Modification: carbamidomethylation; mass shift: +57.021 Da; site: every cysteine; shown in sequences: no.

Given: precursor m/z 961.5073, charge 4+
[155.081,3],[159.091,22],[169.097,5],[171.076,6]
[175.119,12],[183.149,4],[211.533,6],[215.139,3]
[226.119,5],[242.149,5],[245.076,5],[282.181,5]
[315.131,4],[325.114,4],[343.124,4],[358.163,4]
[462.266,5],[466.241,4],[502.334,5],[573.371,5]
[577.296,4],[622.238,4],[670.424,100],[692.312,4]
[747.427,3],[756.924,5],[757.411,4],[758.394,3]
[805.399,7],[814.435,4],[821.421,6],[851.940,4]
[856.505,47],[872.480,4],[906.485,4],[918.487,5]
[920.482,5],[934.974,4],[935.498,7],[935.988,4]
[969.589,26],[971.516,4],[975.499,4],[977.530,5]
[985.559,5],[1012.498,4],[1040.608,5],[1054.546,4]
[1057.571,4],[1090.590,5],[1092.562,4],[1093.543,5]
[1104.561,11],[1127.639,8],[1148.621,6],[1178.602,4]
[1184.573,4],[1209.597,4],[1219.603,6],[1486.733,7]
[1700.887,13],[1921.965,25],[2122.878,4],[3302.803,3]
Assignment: GDSTSTEALAQEMLIISHHPSLVAVQSALWPALLTR 90%
Theoretical neutral mass: 3842.0037 Da | Precursor error: -0.9 ppm | Explained intensity: 49% | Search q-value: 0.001 | Order not fixed by the main ion series: G1-V23, A24-Q26, L33-T35
Identified fragments: 670.424 [y6]; 856.505 [y7]; 969.589 [y8]; 159.091 [imm(W)]; 175.119 [y1]; 1127.639 [y10]; 282.181 [int PAL]; 1040.608 [y9]; 169.097 [int PA]; 502.334 [y4]; 573.371 [y5]; 1209.597 [b23++]; 343.124 [b4-H2O]; 215.139 [int LT]

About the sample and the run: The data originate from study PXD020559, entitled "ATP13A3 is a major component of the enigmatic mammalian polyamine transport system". Origin (species): Cricetulus griseus. Conditions of this sample: strain: CHO cells; material: cells; extract: membrane fraction. Digestion enzyme: trypsin. The data come from Q Exactive HF. Peaks come from MaxQuant's processed lists, in which most multiply charged fragments are given as 1+.